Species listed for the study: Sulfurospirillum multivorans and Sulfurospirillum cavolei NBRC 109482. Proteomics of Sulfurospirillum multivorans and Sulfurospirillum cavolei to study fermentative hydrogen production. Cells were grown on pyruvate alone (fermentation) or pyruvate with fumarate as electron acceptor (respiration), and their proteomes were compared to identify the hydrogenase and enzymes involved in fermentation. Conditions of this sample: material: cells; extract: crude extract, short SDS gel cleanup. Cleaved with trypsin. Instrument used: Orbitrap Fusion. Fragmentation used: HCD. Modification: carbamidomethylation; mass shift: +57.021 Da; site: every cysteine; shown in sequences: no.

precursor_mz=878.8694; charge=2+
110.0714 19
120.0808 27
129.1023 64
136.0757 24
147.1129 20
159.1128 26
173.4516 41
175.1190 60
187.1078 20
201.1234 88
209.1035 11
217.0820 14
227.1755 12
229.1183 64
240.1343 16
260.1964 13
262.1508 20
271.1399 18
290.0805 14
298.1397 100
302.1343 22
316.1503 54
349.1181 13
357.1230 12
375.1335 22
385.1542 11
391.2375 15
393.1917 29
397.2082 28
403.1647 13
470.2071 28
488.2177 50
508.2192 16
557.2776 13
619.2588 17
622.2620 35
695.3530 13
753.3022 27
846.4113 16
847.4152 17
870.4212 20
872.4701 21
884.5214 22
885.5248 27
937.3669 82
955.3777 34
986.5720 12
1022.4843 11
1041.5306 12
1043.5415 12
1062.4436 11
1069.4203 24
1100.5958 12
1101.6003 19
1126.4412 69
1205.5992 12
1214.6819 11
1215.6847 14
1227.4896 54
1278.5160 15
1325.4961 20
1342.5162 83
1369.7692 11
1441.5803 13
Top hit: DLSVDTGNWM(+15.99)NDMSR, 90%; DLSVDTGNW(+15.99)MNDMSR, 10%
Same sequence; the site is what is uncertain.
Mods: oxidation on M10; Precursor mass error: +2.9 ppm; Share of listed intensity explained: 56%; Backbone bonds with an ion: 12 of 14; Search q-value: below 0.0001; Source protein: Fumarate reductase iron-sulfur subunit (frdB, A0AA86ALI7)
Fragment annotation for the leading candidate: 159.11 = int. SV-CO, 175.12 = y(1), 187.11 = int. SV, 201.12 = a(2), 217.08 = int. DT, 229.12 = b(2), 262.15 = y(2), 298.14 = b(3)-H2O, 302.13 = int. SVD, 316.15 = b(3), 393.19 = y(3), 397.21 = b(4)-H2O, 508.22 = y(4), 622.26 = y(5), 937.37 = y(7)-H2O, 955.38 = y(7), 1062.44 = y(9)-CH4SO, 1069.42 = y(8), 1126.44 = y(9), 1227.49 = y(10), 1278.52 = y(11)-CH4SO, 1325.50 = y(11)-NH3, 1342.52 = y(11), 1441.58 = y(12)